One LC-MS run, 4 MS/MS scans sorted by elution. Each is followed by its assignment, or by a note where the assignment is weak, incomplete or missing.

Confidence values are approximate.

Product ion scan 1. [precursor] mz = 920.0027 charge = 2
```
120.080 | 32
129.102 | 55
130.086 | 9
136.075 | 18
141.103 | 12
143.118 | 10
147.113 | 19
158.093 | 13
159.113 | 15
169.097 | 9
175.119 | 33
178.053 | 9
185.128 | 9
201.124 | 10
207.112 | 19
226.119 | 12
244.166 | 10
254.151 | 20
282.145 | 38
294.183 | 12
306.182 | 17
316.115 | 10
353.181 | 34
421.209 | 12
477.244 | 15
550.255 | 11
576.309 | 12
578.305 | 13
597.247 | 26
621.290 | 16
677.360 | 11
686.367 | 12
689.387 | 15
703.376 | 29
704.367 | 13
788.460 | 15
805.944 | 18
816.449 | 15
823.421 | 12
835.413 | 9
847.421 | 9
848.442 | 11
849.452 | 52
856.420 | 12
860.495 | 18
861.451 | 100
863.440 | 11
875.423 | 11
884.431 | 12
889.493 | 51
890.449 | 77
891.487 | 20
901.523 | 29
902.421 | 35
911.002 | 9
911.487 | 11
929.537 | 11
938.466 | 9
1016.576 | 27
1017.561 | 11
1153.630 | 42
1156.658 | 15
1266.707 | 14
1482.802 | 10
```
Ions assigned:
1153.630: y11
175.119: y1
901.523: y9
1016.576: y10
805.944: y15^2
477.244: y5
689.387: y7
788.460: y8
1266.707: y12
158.093: y1-NH3
823.421: b7
686.367: b6
576.309: y6
911.487: p-NH3^2
863.440: y16^2
1482.802: y14
201.124: a2
911.002: p-H2O^2
938.466: b8
Candidate peptides:
#1 LDKSQ(+0.98)IHDIVLVGGSTR [good]
Error: +0.6 ppm; Cleavages seen: 12 of 16; From protein: Heat shock cognate 71 kDa protein (HSPA8, P11142); Residues whose order the peaks leave open: S4-Q5, G13-T16

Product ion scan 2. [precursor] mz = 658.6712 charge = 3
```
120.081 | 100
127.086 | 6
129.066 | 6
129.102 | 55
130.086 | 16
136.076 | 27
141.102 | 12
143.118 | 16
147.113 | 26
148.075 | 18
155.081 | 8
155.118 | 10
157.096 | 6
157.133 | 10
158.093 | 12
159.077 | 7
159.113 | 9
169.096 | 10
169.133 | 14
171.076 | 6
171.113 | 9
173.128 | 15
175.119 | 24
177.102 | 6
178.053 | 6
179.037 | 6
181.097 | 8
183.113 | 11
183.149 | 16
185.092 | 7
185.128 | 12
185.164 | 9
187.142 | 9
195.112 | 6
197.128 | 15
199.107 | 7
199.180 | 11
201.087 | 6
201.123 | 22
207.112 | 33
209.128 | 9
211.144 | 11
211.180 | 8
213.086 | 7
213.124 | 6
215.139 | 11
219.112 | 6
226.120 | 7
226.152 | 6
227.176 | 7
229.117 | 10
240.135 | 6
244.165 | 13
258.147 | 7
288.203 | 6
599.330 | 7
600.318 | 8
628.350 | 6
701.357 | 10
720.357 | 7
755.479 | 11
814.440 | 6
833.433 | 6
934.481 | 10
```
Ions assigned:
175.119: y1
158.093: y1-NH3
720.357: y14-H2O^2
Candidate peptides:
#1 QLM(+15.99)KNTGVILANDANAER [tentative]
#2 KVASTLTEEGGGGGGGGGSVAPK selected as M+1 [speculative]

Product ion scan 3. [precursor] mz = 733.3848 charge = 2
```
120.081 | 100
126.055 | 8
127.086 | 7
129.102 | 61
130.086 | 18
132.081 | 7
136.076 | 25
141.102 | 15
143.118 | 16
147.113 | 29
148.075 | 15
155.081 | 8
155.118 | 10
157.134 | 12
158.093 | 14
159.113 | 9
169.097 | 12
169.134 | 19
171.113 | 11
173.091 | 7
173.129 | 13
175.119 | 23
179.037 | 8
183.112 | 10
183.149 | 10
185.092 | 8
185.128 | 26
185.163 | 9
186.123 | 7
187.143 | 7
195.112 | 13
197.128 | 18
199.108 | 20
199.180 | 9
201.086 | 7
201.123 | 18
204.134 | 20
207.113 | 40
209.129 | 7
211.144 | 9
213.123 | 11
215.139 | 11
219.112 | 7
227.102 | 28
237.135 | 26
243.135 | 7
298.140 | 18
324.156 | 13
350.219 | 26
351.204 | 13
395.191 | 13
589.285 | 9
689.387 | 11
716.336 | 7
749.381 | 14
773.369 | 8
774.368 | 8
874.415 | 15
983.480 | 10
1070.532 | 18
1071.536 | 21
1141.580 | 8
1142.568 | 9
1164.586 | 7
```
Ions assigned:
129.102: y1-H2O
147.113: y1
237.135: b2
1071.536: y11 iso1
1070.532: y11
130.086: y1-NH3
395.191: b4
324.156: b3
1142.568: y12 iso1
774.368: b8-H2O
1141.580: y12
219.112: b2-H2O
209.129: a2
Candidate peptides:
#1 VHSAPRSGAPAAESK selected as M+1 [fair]

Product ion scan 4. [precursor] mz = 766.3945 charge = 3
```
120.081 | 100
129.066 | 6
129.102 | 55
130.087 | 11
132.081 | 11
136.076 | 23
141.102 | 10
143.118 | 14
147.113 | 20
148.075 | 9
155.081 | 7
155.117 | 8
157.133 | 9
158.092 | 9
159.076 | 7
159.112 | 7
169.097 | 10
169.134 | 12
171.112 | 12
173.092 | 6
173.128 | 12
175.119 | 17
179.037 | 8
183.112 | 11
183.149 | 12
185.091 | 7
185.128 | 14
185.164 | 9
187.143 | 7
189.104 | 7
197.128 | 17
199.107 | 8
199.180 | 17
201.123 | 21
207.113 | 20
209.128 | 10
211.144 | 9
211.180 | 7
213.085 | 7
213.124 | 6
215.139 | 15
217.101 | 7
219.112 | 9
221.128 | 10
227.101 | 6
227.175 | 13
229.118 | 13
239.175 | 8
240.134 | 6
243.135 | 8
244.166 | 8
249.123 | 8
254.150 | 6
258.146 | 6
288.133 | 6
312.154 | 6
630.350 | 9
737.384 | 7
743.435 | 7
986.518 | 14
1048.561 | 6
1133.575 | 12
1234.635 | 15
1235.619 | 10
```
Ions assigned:
120.081: F immonium
129.102: y1-H2O
147.113: y1
986.518: y9
130.087: y1-NH3
Candidate peptides:
#1 FLGTVEKEATFSNPKTTSPNK selected as M+1 [speculative]
#2 FLGTVEKEATFSNPKTTSPN(+0.98)K [speculative]
#3 IINDDQSLYADVYLEDGLIK [speculative]
#4 FLGTVEKEATFSN(+0.98)PKTTSPNK [speculative]

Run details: The sample analysed here came from Homo sapiens. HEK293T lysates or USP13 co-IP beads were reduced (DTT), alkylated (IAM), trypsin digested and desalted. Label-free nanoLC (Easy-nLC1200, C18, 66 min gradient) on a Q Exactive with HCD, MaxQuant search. Conditions of this sample: strain: HEK293T; material: cells; genotype: empty vector; medium: DMEM with 10% fetal bovine serum; time: 48 h after transfection. The proteins underwent trypsin digestion. Note that the data were acquired on Q Exactive with HCD fragmentation.